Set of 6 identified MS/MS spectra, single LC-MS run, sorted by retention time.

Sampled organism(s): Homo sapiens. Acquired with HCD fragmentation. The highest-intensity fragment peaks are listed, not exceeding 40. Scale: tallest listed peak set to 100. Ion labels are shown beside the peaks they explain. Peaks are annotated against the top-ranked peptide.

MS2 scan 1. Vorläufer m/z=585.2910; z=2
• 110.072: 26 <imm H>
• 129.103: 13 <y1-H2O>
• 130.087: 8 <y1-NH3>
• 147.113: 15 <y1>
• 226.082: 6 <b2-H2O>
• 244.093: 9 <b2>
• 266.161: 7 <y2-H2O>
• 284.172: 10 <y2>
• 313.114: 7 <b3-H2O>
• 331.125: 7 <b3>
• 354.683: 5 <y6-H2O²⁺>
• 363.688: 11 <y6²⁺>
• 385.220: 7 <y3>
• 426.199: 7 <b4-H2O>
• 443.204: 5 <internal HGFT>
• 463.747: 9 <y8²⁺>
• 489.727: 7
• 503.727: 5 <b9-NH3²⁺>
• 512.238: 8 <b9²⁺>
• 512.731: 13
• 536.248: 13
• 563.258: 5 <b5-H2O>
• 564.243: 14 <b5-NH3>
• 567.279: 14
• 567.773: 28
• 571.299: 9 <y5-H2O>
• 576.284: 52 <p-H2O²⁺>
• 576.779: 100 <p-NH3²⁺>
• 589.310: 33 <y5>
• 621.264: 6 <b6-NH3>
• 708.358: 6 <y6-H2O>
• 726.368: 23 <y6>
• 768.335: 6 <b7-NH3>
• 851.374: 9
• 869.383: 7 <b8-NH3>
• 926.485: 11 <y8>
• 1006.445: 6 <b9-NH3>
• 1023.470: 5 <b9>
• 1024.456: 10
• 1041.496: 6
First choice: QDSLHGFTHK
Confidence: 99%
Explained intensity: 82%
Source protein: BBSome complex member BBS1 (BBS1, Q8NFJ9)

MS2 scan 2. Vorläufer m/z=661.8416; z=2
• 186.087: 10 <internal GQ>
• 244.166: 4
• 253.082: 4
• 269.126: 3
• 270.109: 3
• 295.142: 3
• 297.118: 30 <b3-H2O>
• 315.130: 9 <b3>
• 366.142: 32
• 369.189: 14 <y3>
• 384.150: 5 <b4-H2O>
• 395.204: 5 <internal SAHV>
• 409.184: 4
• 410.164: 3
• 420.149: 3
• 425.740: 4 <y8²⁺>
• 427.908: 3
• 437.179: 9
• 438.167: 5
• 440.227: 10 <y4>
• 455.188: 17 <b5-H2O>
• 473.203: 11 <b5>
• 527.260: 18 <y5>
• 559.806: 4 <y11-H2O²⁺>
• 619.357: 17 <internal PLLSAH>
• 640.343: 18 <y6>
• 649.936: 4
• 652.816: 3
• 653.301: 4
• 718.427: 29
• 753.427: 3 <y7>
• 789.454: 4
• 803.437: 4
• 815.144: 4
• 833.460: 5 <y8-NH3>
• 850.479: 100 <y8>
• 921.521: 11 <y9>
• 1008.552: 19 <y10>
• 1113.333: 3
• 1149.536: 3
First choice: EGQSAPLLSAHVN
Confidence: 99%
Explained intensity: 70%
Source protein: BBSome complex member BBS1 (BBS1, Q8NFJ9)

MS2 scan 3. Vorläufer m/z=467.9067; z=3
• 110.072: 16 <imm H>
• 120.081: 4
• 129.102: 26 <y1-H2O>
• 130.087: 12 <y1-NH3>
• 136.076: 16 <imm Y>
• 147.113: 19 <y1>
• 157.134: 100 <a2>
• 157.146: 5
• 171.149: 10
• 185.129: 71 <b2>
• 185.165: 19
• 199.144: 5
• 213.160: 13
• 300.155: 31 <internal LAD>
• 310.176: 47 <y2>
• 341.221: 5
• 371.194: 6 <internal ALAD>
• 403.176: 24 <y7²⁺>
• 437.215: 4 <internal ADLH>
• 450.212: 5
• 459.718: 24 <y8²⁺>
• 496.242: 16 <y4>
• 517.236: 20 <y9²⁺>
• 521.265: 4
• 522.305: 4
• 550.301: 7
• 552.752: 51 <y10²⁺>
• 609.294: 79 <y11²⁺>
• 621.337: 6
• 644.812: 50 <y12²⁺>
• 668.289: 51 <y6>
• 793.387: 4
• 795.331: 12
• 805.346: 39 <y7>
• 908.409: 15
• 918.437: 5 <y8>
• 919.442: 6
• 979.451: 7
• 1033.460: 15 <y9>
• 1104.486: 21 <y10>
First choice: LALADLHGDGEYK
Confidence: 99%
Explained intensity: 85%
Source protein: BBSome complex member BBS1 (BBS1, Q8NFJ9)

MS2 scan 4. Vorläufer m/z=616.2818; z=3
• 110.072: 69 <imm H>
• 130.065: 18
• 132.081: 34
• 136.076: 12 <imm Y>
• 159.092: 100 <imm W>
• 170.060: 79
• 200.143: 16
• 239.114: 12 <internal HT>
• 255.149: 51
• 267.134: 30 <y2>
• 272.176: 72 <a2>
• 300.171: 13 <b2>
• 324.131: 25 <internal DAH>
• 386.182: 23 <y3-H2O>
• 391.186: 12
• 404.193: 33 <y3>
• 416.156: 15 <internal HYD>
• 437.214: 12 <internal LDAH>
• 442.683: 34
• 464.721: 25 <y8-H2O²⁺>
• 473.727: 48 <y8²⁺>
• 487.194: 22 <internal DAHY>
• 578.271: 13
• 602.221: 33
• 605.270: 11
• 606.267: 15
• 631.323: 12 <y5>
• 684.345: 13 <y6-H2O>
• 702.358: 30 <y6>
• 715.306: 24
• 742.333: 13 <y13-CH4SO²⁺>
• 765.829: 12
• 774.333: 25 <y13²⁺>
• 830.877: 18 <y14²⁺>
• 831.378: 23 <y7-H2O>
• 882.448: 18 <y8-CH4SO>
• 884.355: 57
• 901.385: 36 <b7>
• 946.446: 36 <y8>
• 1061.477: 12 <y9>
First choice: WLDAHYDPM(+15.99)ANIHTF
Confidence: 99%
Explained intensity: 65%
Source protein: BBSome complex member BBS1 (BBS1, Q8NFJ9)

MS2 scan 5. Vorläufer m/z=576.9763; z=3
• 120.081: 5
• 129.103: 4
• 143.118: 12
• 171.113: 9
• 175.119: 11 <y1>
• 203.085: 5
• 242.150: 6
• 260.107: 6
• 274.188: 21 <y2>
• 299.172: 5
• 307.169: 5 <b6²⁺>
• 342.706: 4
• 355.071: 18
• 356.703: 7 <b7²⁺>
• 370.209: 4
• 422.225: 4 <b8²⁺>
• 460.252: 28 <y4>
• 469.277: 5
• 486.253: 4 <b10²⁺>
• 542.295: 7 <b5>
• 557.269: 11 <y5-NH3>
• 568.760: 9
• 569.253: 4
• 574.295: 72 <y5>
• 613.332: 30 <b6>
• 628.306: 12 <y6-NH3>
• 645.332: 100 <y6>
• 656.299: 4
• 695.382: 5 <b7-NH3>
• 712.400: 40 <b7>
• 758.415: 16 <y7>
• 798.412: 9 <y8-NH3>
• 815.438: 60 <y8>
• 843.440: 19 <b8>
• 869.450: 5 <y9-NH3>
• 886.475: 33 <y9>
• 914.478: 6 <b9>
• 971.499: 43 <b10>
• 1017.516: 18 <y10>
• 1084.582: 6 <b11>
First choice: SRGLQAVMAGLANGEVR
Confidence: 99%
Explained intensity: 85%
Source protein: BBSome complex member BBS1 (BBS1, Q8NFJ9)

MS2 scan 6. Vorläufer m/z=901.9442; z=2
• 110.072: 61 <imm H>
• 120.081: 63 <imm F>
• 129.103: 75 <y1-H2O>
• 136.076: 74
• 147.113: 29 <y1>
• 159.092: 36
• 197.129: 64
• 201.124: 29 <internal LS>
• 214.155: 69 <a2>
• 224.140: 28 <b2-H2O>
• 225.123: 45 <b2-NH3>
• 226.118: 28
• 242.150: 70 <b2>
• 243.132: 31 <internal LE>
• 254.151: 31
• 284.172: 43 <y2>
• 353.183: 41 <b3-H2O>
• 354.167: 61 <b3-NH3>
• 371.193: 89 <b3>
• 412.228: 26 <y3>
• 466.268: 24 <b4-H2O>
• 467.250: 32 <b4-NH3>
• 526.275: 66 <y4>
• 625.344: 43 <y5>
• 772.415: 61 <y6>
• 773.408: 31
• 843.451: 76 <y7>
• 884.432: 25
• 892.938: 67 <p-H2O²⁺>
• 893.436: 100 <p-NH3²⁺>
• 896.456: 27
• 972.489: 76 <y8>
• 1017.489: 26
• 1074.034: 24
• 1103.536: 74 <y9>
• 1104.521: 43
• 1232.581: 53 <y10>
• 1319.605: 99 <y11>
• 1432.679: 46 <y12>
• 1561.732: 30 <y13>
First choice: QLELSEMEAFVNQHK
Confidence: 99%
Explained intensity: 80%
Source protein: BBSome complex member BBS1 (BBS1, Q8NFJ9)